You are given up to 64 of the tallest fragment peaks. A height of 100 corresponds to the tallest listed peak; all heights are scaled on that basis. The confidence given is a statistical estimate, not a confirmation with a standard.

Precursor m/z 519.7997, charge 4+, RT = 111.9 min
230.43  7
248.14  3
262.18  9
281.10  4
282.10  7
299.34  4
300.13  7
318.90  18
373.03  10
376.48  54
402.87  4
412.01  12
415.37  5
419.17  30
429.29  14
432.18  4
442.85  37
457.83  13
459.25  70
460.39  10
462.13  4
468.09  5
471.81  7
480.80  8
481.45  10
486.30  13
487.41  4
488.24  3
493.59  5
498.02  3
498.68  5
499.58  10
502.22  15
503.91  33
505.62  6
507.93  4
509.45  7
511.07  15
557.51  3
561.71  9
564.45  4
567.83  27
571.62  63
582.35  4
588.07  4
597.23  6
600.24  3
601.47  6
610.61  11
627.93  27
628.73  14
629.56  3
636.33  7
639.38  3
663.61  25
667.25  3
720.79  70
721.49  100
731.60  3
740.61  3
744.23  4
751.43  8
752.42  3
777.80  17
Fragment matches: y2++ 262.18; y3 636.33; y3++ 318.90; y4 751.43; y5++ 412.01; y10++ 610.61; y12++ 740.61; b3 597.23; b4++ 373.03; b5++ 429.29; b6++ 457.83; b7++ 486.30; b9++ 571.62; b10++ 627.93; b11++ 663.61; b12++ 720.79; b13++ 777.80; y1 or y4++ 376.48; y4 iso1 752.42
Suggested sequence: (tmt)-HMVFLGGAVLADIM(ox)K(tmt)
Match confidence: 0.99
Elemental formula: C89[13C]8H160N20[15N]2O23S2
Calculated mass: 2075.1677 Da
Precursor error: +0.9 ppm
Intensity explained: 42%
Backbone bonds with an ion: 10 of 14
Protein's organism: Homo sapiens
Order taken from the database: H1-V3, A8-V9, M14-K15

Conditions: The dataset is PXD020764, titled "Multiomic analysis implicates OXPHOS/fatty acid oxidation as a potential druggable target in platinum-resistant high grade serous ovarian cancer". The sample under study is from Homo sapiens. Conditions of this sample: material: cells; health: high grade serous ovarian cancer; extract: acetyl-lysine peptide enrichment (acetylome); multiplexed conditions: cell line pairs (platinum-sensitive and resistant), carboplatin 8 h, 24 h or vehicle, plus bridge channel. Digestion enzyme: trypsin. Which instrument and fragmentation? Orbitrap Fusion and CID. Fragment tolerance: 0.5 m/z.